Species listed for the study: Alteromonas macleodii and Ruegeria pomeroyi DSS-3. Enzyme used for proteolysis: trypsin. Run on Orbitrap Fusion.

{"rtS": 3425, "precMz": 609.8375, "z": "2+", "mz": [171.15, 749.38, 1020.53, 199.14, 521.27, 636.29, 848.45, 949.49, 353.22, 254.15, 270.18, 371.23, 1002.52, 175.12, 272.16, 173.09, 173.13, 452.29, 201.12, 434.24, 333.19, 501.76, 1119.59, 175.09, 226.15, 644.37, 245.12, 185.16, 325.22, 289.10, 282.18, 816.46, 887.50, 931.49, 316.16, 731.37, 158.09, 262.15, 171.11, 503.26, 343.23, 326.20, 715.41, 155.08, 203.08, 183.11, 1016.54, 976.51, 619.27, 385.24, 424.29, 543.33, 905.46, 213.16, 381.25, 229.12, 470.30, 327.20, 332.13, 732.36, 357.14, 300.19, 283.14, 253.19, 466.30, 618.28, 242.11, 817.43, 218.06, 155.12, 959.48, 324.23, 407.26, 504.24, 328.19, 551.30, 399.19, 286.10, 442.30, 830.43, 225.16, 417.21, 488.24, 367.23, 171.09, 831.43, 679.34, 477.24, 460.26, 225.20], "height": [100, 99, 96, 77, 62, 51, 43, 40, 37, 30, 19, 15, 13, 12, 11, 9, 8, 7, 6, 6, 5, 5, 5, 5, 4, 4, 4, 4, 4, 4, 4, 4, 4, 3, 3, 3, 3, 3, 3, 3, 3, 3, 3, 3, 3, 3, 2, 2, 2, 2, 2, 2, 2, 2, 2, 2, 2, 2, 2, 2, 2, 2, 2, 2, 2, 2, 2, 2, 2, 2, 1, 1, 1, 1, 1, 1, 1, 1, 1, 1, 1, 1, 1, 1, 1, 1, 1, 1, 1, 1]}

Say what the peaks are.
ion	m/z
internal-AT-H2O	155.08
y1-NH3+	158.09
internal-VA	171.11
a2+	171.15
internal-AT	173.09
internal-TV-CO	173.13
y1+	175.12
internal-TV-H2O	183.11
internal-VI-CO	185.16
b2+	199.14
internal-TV	201.12
internal-VI	213.16
internal-ID	229.12
y2-NH3+	245.12
internal-VAT-H2O	254.15
y2+	262.15
b3+	270.18
internal-VAT	272.16
y3-NH3+	316.16
internal-VID	328.19
y3+	333.19
a4+	343.23
b4-H2O+	353.22
b4+	371.23
internal-ATVI	385.24
y4-NH3+	417.21
y4+	434.24
a5+	442.30
b5-H2O+	452.29
b5+	470.30
y10-H2O++	501.76
y5-H2O+	503.26
y5-NH3+	504.24
y5+	521.27
y11-H2O++	551.30
y6-H2O+	618.28
y6-NH3+	619.27
y6+	636.29
y7-H2O+	731.37
y7+	749.38
y8-H2O+	830.43
y8-NH3+	831.43
y8+	848.45
y9-H2O+	931.49
y9+	949.49
y10-H2O+	1002.52
y10+	1020.53
y11+	1119.59

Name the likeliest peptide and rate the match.
VVATVIDSTASR, 0.99

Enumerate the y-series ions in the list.
y1, y2, y3, y4, y5, y6, y7, y8, y9, y10 and y11.

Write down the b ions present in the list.
b2, b3, b4 and b5.